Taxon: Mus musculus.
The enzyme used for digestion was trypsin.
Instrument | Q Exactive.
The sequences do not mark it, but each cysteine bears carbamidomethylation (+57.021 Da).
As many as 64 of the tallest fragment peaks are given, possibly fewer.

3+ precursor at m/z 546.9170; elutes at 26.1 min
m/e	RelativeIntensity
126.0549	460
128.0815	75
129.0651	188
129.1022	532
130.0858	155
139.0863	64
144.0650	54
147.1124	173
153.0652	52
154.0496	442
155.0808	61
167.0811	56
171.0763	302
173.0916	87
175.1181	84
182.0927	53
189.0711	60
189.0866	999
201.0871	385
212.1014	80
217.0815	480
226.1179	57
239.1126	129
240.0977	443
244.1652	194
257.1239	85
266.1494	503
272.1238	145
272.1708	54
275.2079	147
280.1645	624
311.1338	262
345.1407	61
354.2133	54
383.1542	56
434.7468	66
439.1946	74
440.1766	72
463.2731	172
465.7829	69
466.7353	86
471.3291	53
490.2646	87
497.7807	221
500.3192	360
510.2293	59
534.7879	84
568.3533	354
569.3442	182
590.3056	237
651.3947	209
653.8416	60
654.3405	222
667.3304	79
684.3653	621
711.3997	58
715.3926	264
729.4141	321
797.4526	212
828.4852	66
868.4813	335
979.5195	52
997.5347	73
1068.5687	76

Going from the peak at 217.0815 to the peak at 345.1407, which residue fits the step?
Difference 128.0592, in line with glutamine (Q) (residue mass 128.0586).

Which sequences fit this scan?
SEQQAEALDS[+79.9663]PQKK 99%

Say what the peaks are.
| m/z | ion |
|---|---|
| 189.0866 | a2 |
| 684.3653 | y6-H3PO4 |
| 129.1022 | y1-H2O |
| 217.0815 | b2 |
| 500.3192 | y4 |
| 868.4813 | y8-H3PO4 |
| 797.4526 | y7-H3PO4 |
| 569.3442 | y5-H3PO4 |
| 147.1124 | y1 |
| 130.0858 | y1-NH3 |
| 275.2079 | y2 |
| 272.1238 | int(AEA) |
| 534.7879 | y10-H3PO4++ |
| 1068.5687 | y10-H3PO4 |
| 997.5347 | y9-H3PO4 |
| 434.7468 | y8-H3PO4++ |
| 345.1407 | b3 |
| 354.2133 | int(PQK) |

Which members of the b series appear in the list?
b2 and b3.

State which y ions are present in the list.
y1, y2 and y4.